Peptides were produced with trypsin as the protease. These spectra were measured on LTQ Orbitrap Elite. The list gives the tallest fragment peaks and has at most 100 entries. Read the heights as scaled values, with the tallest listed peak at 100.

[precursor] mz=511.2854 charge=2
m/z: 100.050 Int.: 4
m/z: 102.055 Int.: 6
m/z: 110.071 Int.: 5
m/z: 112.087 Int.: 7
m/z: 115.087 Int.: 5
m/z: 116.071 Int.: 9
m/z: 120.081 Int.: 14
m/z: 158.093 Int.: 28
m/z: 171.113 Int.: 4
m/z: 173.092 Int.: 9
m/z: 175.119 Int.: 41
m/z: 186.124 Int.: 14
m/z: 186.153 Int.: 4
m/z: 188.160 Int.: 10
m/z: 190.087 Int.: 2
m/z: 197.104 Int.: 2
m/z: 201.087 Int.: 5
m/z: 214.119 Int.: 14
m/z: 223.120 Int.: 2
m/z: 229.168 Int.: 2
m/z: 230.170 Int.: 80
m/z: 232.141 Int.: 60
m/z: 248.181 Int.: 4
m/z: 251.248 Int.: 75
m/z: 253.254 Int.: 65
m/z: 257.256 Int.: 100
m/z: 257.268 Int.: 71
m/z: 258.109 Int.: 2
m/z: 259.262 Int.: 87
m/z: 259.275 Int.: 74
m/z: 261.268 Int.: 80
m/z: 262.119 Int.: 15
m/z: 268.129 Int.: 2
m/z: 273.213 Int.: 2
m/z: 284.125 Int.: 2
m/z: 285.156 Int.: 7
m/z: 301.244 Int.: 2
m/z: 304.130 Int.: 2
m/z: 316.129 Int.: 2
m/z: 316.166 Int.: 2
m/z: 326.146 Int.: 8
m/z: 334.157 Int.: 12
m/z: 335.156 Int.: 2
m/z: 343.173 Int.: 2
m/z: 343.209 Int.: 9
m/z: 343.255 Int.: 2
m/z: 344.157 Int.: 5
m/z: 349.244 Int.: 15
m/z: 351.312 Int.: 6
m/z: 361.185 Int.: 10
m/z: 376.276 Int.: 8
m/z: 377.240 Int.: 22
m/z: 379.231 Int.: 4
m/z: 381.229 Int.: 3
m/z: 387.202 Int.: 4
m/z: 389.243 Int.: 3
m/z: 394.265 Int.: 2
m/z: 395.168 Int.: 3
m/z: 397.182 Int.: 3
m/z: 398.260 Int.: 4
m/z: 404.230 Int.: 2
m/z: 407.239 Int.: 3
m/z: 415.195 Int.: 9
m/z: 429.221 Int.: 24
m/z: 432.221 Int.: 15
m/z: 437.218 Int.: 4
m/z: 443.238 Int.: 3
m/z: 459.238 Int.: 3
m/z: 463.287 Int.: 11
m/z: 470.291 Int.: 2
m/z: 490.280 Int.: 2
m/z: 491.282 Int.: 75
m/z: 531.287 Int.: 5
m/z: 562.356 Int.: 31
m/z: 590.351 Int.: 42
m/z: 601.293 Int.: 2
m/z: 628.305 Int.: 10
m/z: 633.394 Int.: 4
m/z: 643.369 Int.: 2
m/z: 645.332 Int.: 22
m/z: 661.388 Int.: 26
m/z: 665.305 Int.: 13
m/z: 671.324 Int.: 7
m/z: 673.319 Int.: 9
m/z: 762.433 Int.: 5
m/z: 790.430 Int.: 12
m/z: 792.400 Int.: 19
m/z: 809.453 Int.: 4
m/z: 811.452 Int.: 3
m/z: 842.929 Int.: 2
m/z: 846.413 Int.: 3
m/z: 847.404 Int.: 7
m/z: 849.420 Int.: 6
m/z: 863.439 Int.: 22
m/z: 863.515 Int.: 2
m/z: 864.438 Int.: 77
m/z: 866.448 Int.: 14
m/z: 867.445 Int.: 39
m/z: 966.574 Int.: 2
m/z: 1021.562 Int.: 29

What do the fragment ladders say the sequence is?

A neutral mass of 1020.556 Da follows from the precursor at m/z 511.2854 with charge 2+.

y series (read from the C-terminus; start 19.018, water plus a proton):
y1 175.119: +156.101 = R
y2 232.141: +57.022 = G
y3 361.185: +129.044 = E
y4 432.221: +71.036 = A
y5 531.287: +99.066 = V
y6 645.332: +114.045 = N
Step from the final y ion to the whole peptide (MH+): 376.23 = F with the terminal +229.16

b ladder (N-terminus first), start = proton (1.007):
b1 377.240: +376.233 = F with the terminal +229.16
b2 491.282: +114.042 = N
b3 590.351: +99.069 = V
b4 661.388: +71.037 = A
b5 790.430: +129.042 = E
Subtracting water and the last b ion from MH+: 213.12 = a gap consistent with G + R, or N + V

Answer: the peptide is [TMT6plex]-FNVAEGR, with calculated mass 1020.556 Da.

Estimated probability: 0.99
Labelled peaks: 175.119: y(1)+, 232.141: y(2)+, 361.185: y(3)+, 432.221: y(4)+, 531.287: y(5)+, 645.332: y(6)+, 377.240: b(1)+, 491.282: b(2)+, 590.351: b(3)+, 661.388: b(4)+, 790.430: b(5)+, 158.093: y(1)-NH3+, 343.173: y(3)-H2O+, 344.157: y(3)-NH3+, 415.195: y(4)-NH3+, 628.305: y(6)-NH3+, 349.244: a(1)+, 463.287: a(2)+, 562.356: a(3)+, 633.394: a(4)+, 762.433: a(5)+, 1021.562: precursor+, 258.109: internal AEG, 285.156: internal NVA, 102.055: imm E, 112.087: imm R-NH3, 120.081: imm F, 230.170: tag ion